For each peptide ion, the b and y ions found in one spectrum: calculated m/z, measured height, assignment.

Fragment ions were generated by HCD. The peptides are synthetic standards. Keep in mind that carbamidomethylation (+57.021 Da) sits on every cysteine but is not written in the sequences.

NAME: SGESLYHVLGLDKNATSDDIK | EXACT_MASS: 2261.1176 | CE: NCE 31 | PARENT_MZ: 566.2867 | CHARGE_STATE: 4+
mass | Height | label
145.061 | 679 | b2
147.113 | 370 | y1
260.197 | 999 | y2
274.103 | 310 | b3
361.135 | 60 | b4
375.224 | 90 | y3
387.674 | 30 | b7(2+)
432.209 | 10 | y8(2+)
437.209 | 20 | b8(2+)
474.219 | 10 | b5
490.251 | 40 | y4
496.256 | 100 | y9(2+)
522.261 | 20 | b10(2+)
542.621 | 120 | y15(3+)
553.770 | 70 | y10(2+)
577.283 | 140 | y5
596.976 | 220 | y16(3+)
610.312 | 30 | y11(2+)
634.670 | 110 | y17(3+)
638.823 | 310 | y12(2+)
663.681 | 509 | y18(3+)
678.330 | 250 | y6
695.365 | 370 | y13(2+)
700.364 | 30 | b13(2+)
706.695 | 170 | y19(3+)
725.702 | 290 | y20(3+)
744.899 | 230 | y14(2+)
749.368 | 240 | y7
774.342 | 40 | b7
813.428 | 210 | y15(2+)
863.411 | 250 | y8
873.410 | 30 | b8
894.960 | 130 | y16(2+)
951.502 | 20 | y17(2+)
986.494 | 20 | b9
991.505 | 20 | y9
995.018 | 20 | y18(2+)
1001.971 | 10 | b19(2+)
1043.516 | 10 | b10
1106.532 | 20 | y10
1276.638 | 20 | y12
1389.722 | 10 | y13

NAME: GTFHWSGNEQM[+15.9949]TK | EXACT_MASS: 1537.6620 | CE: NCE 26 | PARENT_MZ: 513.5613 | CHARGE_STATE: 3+
mass | Height | label
147.113 | 210 | y1
159.076 | 430 | b2
248.160 | 280 | y2
262.131 | 60 | y4(2+)
306.145 | 30 | b3
326.652 | 90 | y5(2+)
358.661 | 130 | b6(2+)
383.674 | 180 | y6(2+)
387.172 | 70 | b7(2+)
395.196 | 549 | y3
412.184 | 30 | y7(2+)
443.204 | 200 | b4
444.193 | 190 | b8(2+)
455.700 | 30 | y8(2+)
508.715 | 290 | b9(2+)
523.254 | 889 | y4
548.740 | 40 | y9(2+)
572.744 | 30 | b10(2+)
617.269 | 120 | y10(2+)
629.283 | 170 | b5
646.262 | 90 | b11(2+)
652.297 | 999 | y5
690.804 | 869 | y11(2+)
696.786 | 90 | b12(2+)
716.315 | 300 | b6
766.340 | 320 | y6
773.337 | 470 | b7
823.361 | 270 | y7
887.379 | 400 | b8
910.393 | 120 | y8
1016.422 | 90 | b9
1096.473 | 150 | y9

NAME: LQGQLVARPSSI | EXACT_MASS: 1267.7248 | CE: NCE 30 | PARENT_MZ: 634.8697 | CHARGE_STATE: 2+
mass | Height | label
132.102 | 60 | y1
219.134 | 60 | y2
242.150 | 180 | b2
299.171 | 380 | b3
403.219 | 310 | y4
427.230 | 110 | b4
540.314 | 110 | b5
559.320 | 230 | y5
630.357 | 829 | y6
639.382 | 40 | b6
729.425 | 999 | y7
842.509 | 809 | y8
866.521 | 320 | b8
970.568 | 180 | y9
1027.589 | 500 | y10

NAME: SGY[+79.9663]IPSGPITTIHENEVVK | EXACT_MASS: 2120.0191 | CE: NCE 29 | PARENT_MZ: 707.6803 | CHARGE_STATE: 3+
mass | Height | label
147.113 | 30 | y1
246.181 | 30 | y2
388.090 | 569 | b3
501.174 | 130 | b4
585.312 | 30 | y10(2+)
690.380 | 50 | y12(2+)
717.378 | 10 | y6
718.891 | 100 | y13(2+)
762.407 | 80 | y14(2+)
810.933 | 999 | y15(2+)
854.437 | 60 | y7
867.475 | 110 | y16(2+)
967.521 | 10 | y8
988.990 | 30 | y17(2+)
1068.568 | 30 | y9
1169.616 | 50 | y10

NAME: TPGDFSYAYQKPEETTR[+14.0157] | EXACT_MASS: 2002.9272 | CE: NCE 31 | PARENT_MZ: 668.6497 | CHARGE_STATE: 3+
mass | Height | label
189.135 | 20 | y1
199.108 | 100 | b2
256.129 | 30 | b3
371.156 | 70 | b4
373.688 | 160 | y6(2+)
391.230 | 30 | y3
437.735 | 80 | y7(2+)
518.225 | 20 | b5
520.273 | 60 | y4
583.296 | 70 | y9(2+)
605.257 | 20 | b6
618.815 | 80 | y10(2+)
649.315 | 50 | y5
700.346 | 100 | y11(2+)
743.862 | 200 | y12(2+)
746.368 | 999 | y6
768.320 | 30 | b7
817.396 | 160 | y13(2+)
839.357 | 70 | b8
874.463 | 170 | y7
874.910 | 100 | y14(2+)
903.421 | 470 | y15(2+)
951.947 | 100 | y16(2+)
1002.521 | 80 | y8
1130.479 | 30 | b10
1165.585 | 70 | y9
1236.622 | 50 | y10

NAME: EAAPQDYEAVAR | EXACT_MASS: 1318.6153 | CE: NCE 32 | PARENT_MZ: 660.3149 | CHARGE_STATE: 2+
mass | Height | label
175.119 | 50 | y1
201.087 | 210 | b2
246.156 | 70 | y2
272.124 | 40 | b3
345.224 | 40 | y3
416.262 | 120 | y4
476.230 | 40 | y8(2+)
524.757 | 999 | y9(2+)
545.304 | 110 | y5
560.275 | 70 | y10(2+)
708.367 | 170 | y6
823.394 | 330 | y7
951.453 | 160 | y8
1048.506 | 310 | y9
1119.543 | 30 | y10

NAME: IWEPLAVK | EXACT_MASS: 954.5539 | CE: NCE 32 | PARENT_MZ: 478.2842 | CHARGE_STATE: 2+
mass | Height | label
147.113 | 80 | y1
246.181 | 120 | y2
300.171 | 260 | b2
317.218 | 200 | y3
421.742 | 20 | y7(2+)
429.213 | 20 | b3
430.302 | 60 | y4
526.266 | 20 | b4
527.355 | 999 | y5
656.398 | 599 | y6
710.387 | 30 | b6
842.477 | 579 | y7

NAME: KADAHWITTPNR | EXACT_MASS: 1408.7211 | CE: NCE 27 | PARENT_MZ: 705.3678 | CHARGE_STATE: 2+
mass | Height | label
315.166 | 200 | b3
386.215 | 400 | y3
487.262 | 200 | y4
512.770 | 200 | y8(2+)
523.262 | 799 | b5
548.288 | 200 | y9(2+)
588.310 | 599 | y5
605.802 | 400 | y10(2+)
641.320 | 400 | y11(2+)
701.394 | 799 | y6
709.342 | 400 | b6
822.426 | 400 | b7
887.473 | 999 | y7
1024.532 | 599 | y8
1095.569 | 400 | y9

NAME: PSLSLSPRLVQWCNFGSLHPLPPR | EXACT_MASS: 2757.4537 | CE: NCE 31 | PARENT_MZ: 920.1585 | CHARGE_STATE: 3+
mass | Height | label
175.119 | 220 | y1
185.092 | 250 | b2
272.172 | 60 | y2
298.176 | 90 | b3
358.714 | 130 | y6(2+)
369.224 | 559 | y3
385.208 | 100 | b4
579.361 | 999 | y5
716.420 | 270 | y6
819.925 | 70 | b14(2+)
965.486 | 70 | b17(2+)
973.558 | 240 | y9
1087.576 | 150 | y18(2+)
1090.557 | 120 | b19(2+)
1120.626 | 110 | y10
1131.092 | 240 | y19(2+)
1178.689 | 90 | b11
1187.634 | 190 | y20(2+)
1195.625 | 80 | b21(2+)
1231.150 | 310 | y21(2+)
1234.669 | 140 | y11
1287.692 | 190 | y22(2+)
1331.208 | 170 | y23(2+)
1580.779 | 80 | y13

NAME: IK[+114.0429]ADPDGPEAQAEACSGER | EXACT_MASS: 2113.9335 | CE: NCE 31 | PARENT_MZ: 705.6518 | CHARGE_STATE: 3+
mass | Height | label
175.119 | 100 | y1
356.229 | 170 | b2
361.183 | 50 | y3
406.201 | 60 | b7(2+)
448.215 | 140 | y4
454.727 | 120 | b8(2+)
519.249 | 280 | b9(2+)
542.293 | 280 | b4
554.767 | 150 | b10(2+)
608.246 | 310 | y5
654.315 | 130 | b12(2+)
679.283 | 619 | y6
681.291 | 80 | y13(2+)
754.373 | 160 | b6
808.325 | 869 | y7
811.394 | 649 | b7
879.362 | 999 | y8
880.363 | 300 | y17(2+)
1007.421 | 500 | y9
1037.490 | 160 | b9
1078.458 | 240 | y10
1108.527 | 160 | b10